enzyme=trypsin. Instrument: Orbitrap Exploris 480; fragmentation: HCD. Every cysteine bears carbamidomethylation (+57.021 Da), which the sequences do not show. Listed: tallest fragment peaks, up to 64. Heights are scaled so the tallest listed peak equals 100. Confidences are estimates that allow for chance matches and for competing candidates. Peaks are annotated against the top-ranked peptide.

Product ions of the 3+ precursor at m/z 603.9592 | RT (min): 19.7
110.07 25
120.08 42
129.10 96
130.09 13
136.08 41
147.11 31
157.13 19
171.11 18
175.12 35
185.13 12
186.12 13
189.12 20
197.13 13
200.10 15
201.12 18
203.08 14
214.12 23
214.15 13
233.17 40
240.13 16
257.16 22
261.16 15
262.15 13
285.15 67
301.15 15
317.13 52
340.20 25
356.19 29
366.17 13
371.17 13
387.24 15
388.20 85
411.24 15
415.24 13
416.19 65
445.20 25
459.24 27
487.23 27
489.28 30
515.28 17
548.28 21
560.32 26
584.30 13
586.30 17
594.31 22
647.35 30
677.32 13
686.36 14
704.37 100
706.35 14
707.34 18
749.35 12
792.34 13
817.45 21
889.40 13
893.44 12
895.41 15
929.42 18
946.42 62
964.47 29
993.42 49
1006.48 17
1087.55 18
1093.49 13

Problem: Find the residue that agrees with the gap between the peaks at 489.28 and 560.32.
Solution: Gap: 71.04 | Match: alanine (A) | Residue mass: 71.04

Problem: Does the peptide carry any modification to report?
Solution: Yes. Modification list: oxidation on M7.

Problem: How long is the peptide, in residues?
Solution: Residues: 17.

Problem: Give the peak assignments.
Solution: 175.12 is y1, 489.28 is y4, 560.32 is y5, 647.35 is y6, 704.37 is y7, 817.45 is y8, 515.28 is b5, 749.35 is b7, 993.42 is b9, 257.16 is y2-NH3, 686.36 is y7-H2O, 584.30 is b6-H2O, 366.17 is b7-H2O++, 929.42 is b9-CH4SO

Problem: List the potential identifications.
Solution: KLDSASM(+15.99)EDLGSASQVR, 99%

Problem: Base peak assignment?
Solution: The m/z 704.37 peak is y7, meaning the last 7 residues (GSASQVR), charge 1+.

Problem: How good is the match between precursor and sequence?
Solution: The calculated value is m/z 603.9598, and the resulting error is -0.9 ppm.

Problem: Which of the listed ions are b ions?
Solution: b5, b7 and b9.

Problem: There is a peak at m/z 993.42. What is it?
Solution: Peak at m/z 993.42, assigned b9: the first 9 residues (KLDSASMED), charge 1+.